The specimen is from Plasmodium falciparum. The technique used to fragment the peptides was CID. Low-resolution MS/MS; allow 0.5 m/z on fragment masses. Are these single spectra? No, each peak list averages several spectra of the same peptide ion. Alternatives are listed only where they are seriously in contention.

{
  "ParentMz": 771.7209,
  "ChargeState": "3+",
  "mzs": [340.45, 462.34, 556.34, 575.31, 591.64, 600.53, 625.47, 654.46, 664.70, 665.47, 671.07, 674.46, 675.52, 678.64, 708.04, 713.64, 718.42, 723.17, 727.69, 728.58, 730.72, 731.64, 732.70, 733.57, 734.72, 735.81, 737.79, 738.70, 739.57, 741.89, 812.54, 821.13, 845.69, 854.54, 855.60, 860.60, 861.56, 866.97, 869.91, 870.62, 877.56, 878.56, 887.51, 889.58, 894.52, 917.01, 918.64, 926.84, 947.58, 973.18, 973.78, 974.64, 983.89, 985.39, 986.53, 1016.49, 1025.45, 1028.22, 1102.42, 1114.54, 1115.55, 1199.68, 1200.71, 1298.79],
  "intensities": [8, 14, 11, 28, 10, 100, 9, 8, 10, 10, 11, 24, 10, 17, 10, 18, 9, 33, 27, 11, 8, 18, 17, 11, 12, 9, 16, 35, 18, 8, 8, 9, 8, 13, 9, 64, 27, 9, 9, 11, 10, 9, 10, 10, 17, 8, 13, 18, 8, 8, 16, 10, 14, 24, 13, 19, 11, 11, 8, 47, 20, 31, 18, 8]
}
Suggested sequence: SLKS[+79.9663]NIMMEPELVSVIDTVK (tentative); S[+79.9663]LKSNIMMEPELVSVIDTVK (tentative)
The doubt is over which residue is modified.
Peaks accounted for, taking the likeliest candidate: {"600.53": "y11++", "860.60": "y8", "1114.54": "b9", "738.70": "precursor-H3PO4+++", "723.17": "b6", "1199.68": "y11", "575.31": "y5", "861.56": "y8 isotope", "674.46": "y6", "985.39": "b8", "1115.55": "b9 isotope", "1016.49": "b9-H3PO4", "1200.71": "y11 isotope", "926.84": "b16++", "678.64": "b12-H3PO4++", "973.78": "y9", "462.34": "y4", "983.89": "b17++ or y17-H2O++", "986.53": "b8 isotope", "854.54": "b7", "671.07": "b11++", "887.51": "b8-H3PO4", "877.56": "b16-H3PO4++", "675.52": "y6 isotope", "974.64": "y9 isotope", "869.91": "b15++", "625.47": "b6-H3PO4", "718.42": "b12-H2O++", "730.72": "y13++"}